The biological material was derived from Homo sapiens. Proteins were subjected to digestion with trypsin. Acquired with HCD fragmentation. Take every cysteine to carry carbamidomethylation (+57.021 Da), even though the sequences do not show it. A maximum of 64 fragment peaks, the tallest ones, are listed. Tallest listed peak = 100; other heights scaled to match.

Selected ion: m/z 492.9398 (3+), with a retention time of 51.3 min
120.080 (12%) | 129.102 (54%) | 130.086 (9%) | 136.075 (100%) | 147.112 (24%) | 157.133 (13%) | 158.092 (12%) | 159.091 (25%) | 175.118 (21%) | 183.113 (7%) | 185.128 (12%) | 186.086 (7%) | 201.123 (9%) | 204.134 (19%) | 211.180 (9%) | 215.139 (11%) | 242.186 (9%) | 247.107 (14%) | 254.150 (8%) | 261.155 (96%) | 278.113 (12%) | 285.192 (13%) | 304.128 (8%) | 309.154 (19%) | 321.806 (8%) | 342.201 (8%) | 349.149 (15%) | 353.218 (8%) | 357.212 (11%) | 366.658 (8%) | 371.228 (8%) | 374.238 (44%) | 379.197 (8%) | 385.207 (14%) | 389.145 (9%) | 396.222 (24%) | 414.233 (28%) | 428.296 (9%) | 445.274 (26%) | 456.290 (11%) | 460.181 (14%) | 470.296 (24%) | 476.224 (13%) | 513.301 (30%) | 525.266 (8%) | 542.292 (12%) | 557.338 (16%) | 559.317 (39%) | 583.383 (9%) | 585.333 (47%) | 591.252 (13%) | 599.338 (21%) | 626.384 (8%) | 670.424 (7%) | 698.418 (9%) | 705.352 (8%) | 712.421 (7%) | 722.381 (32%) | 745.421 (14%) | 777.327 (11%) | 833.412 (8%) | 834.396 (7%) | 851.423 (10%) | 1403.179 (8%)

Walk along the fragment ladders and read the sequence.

The precursor sits at m/z 492.9398 with charge 3+, so the neutral mass is 1475.798 Da.

In the y series, reading runs from the C-terminus and begins at water plus a proton (19.018):
y1 147.112: +128.094 = K
y2 204.134: +57.022 = G
y3 261.155: +57.021 = G
y4 374.238: +113.083 = L/I
y5 445.274: +71.036 = A
y6 559.317: +114.043 = N
y7 722.381: +163.064 = Y
y8 851.423: +129.042 = E
Interval from the last y ion to the full peptide (MH+): 625.38 = residues not identified by this step

Here is the b series, read from the N-terminus and starting from a proton (1.007):
b2 285.192: +284.185 = a gap that could be K + R
b3 414.233: +129.041 = E
b4 513.301: +99.068 = V
b5 626.384: +113.083 = L/I

From these steps alone: [284.185]EVLEYNALGGK. L stands for leucine or isoleucine, which have the same mass.

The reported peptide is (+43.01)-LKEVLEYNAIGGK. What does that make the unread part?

(+43.01)-LK accounts for the 284.185 gap (calc. 284.185).
Whole peptide: calculated 1475.798 Da, measured 1475.798.

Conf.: 99%
Assignments: 136.075 is immonium Y, 261.155 is y3, 129.102 is a1, 374.238 is y4, 559.317 is y6, 722.381 is y7, 513.301 is b4, 414.233 is b3, 445.274 is y5, 470.296 is int KEVL, 147.112 is y1, 396.222 is b3-H2O, 204.134 is y2, 349.149 is int YNA, 285.192 is b2, 157.133 is int AI-CO, 185.128 is int AI, 542.292 is y6-NH3, 158.092 is int NA-CO, 278.113 is int YN, 357.212 is y4-NH3, 851.423 is y8, 130.086 is y1-NH3, 626.384 is b5, 833.412 is y8-H2O, 705.352 is y7-NH3, 342.201 is int EVL, 186.086 is int NA, 834.396 is y8-NH3